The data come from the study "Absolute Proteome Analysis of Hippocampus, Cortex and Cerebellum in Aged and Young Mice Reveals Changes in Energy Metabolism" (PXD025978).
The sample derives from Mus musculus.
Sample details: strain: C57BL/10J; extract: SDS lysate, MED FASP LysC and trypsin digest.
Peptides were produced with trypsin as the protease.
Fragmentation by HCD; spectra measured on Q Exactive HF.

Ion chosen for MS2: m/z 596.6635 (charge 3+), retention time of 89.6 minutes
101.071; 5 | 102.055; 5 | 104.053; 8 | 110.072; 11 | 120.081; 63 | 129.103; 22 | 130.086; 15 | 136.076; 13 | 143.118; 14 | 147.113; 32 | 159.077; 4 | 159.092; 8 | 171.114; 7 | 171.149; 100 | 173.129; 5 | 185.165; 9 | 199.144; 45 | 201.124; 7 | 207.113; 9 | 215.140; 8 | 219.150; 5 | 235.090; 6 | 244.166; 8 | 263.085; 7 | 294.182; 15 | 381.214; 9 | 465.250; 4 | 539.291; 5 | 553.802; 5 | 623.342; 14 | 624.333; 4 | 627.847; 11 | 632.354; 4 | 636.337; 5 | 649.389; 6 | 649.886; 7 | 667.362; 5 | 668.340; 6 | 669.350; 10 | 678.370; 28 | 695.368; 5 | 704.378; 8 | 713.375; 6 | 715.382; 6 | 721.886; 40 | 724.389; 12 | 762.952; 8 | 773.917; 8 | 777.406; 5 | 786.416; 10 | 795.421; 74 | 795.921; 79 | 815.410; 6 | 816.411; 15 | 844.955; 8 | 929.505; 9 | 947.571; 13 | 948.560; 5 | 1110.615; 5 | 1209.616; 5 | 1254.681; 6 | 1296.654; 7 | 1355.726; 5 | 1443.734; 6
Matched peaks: y1 +K at 147.113, y2 +F at 294.182, y3 +S at 381.214, y8 at 947.571, y11 +GSY at 1254.681, y11^2 at 627.847, y12 +T at 1355.726, y12^2 at 678.370, y13^2 +S at 721.886, y14^2 +F at 795.421, y15^2 +V at 844.955, b2 +VV at 199.144, y1-H2O at 129.103, y1-NH3 at 130.086, y13-NH3^2 at 713.375, y14-H2O^2 at 786.416, a2 at 171.149, internal-TG at 159.077, internal-LS-CO at 173.129, internal-LS at 201.124, imm(F) at 120.081, imm(Y) at 136.076, y14^2 iso1 at 795.921
Sequence: VVFSTGSYPRLSLSFK
Match probability: 99%
Modified residues: none
Elemental formula: C84H130N20O23
Calculated mass: 1786.9618 Da
Precursor error: +3.9 ppm
Intensity explained: 68%
Bonds covered: 9 of 15
Precursor neutral mass: 1786.969 Da